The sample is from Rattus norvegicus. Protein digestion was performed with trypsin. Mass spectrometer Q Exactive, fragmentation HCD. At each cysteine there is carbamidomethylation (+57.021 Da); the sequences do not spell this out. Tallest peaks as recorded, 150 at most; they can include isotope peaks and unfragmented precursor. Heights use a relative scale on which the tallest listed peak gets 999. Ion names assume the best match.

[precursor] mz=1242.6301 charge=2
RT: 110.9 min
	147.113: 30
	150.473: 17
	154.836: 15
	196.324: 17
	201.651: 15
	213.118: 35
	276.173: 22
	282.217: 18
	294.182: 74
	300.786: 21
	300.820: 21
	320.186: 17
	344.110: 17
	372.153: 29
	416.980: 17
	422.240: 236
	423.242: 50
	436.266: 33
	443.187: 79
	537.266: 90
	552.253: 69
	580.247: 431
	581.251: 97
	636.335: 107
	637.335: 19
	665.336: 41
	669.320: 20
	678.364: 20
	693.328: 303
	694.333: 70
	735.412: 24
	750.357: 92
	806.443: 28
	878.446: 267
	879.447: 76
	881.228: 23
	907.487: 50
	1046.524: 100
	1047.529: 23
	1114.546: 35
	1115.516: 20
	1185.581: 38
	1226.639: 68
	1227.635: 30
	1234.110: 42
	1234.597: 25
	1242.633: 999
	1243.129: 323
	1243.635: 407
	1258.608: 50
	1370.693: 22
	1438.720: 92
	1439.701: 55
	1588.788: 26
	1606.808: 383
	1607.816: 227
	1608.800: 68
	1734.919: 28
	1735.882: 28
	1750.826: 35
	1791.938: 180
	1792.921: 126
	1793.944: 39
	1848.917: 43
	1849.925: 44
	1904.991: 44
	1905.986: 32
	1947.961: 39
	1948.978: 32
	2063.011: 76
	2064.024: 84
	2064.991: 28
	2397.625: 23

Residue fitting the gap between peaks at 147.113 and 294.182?
A residue mass of 147.068, that of phenylalanine (F), matches the observed gap of 147.069.

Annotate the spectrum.
147.113 = y1 +K, 294.182 = y2 +F, 422.240 = y4 +GA, 537.266 = y5 +D, 636.335 = y6 +V, 735.412 = y7 +V, 806.443 = y8 +A, 907.487 = y9 +T, 1226.639 = y12 +FTA, 1438.720 = y14 +PD, 1606.808 = y16 +PA, 1734.919 = y17 +K, 1791.938 = y18 +G, 1904.991 = y19 +I, 372.153 = b4, 443.187 = b5 +A, 580.247 = b6 +H, 693.328 = b7 +I, 750.357 = b8 +G, 878.446 = b9 +K, 1046.524 = b11 +PA, 1258.608 = b13 +PD, 1848.917 = b19, 1947.961 = b20 +V, 2063.011 = b21 +D, 1588.788 = y16-H2O, 552.253 = a6, 665.336 = a7, 1234.110 = prec-NH3++, 1242.633 = prec++, 436.266 = internal HIGK, 423.242 = y4 iso1, 581.251 = b6 iso1, 637.335 = y6 iso1, 694.333 = b7 iso1, 879.447 = b9 iso1, 1047.529 = b11 iso1, 1227.635 = y12 iso1, 1243.129 = prec++ iso1, 1243.635 = prec++ iso2, 1607.816 = y16 iso1, 1849.925 = b19 iso1, 1905.986 = y19 iso1, 1948.978 = b20 iso1, 2064.024 = b21 iso1

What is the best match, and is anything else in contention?
[Acetyl]-ASGNAHIGKPAPDFTATAVVDGAFK 99%

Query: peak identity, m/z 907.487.
The peak at m/z 907.487 is y9: the last 9 residues (TAVVDGAFK), charge 1+.

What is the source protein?
Peroxiredoxin-2 (rCG_51106, A6IY45), residues 2 to 26 (shared; other genes: 1).

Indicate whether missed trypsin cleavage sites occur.
None were missed.